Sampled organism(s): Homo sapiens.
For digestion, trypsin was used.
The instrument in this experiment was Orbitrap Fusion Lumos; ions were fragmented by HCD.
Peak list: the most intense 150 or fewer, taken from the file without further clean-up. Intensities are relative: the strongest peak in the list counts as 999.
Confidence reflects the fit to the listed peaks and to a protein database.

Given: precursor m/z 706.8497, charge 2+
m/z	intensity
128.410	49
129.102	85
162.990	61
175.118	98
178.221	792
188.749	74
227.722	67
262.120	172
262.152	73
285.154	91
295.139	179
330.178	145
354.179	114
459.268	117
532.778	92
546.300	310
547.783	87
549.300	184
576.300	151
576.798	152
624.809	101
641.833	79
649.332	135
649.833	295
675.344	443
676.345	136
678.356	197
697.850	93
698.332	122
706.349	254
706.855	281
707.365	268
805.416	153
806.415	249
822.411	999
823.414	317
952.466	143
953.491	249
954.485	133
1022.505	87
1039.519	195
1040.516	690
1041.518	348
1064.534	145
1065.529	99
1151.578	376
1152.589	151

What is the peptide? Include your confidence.
FNSK[GG]FESGNLR
Posterior probability: 99%

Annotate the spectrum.
* 175.12 = y1
* 262.12 = b2
* 285.15 = internal-GNL
* 330.18 = internal-SK[GG]
* 459.27 = y4
* 532.78 = y8++
* 546.30 = y5
* 576.30 = y9++
* 576.80 = y9++ M+1
* 624.81 = y10-NH3++
* 675.34 = y6
* 676.35 = y6 M+1
* 697.85 = prec-H2O++
* 698.33 = prec-NH3++
* 706.86 = prec++
* 822.41 = y7
* 823.41 = y7 M+1
* 1151.58 = y9
* 1152.59 = y9 M+1